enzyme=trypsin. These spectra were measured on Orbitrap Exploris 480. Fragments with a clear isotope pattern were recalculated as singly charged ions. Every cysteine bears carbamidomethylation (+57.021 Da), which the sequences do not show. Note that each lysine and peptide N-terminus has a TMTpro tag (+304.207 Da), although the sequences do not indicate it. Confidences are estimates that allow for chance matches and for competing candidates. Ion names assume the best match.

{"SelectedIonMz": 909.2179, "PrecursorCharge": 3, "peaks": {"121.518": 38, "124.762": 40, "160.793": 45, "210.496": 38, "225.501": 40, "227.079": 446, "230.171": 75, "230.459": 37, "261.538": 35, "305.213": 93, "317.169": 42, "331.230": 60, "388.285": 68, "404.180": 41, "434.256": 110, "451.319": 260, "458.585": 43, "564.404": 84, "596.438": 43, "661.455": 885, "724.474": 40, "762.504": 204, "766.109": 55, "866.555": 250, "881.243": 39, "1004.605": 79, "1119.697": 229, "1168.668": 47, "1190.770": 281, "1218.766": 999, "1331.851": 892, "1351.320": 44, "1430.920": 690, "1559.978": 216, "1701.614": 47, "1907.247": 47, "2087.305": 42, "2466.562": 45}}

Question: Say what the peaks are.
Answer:
| m/z | ion |
|---|---|
| 451.319 | y1+ |
| 564.404 | y2+ |
| 661.455 | y3+ |
| 331.230 | y3++ |
| 762.504 | y4+ |
| 1004.605 | y7+ |
| 434.256 | b1+ |
| 866.555 | b2+ |
| 1119.697 | b5+ |
| 1218.766 | b6+ |
| 1331.851 | b7+ |
| 1430.920 | b8+ |
| 1190.770 | a6+ |
| 305.213 | cleaved tag |

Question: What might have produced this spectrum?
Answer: EKPVGVIVQYGGQTPLK (99%)

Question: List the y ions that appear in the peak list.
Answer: y1, y2, y3, y4 and y7.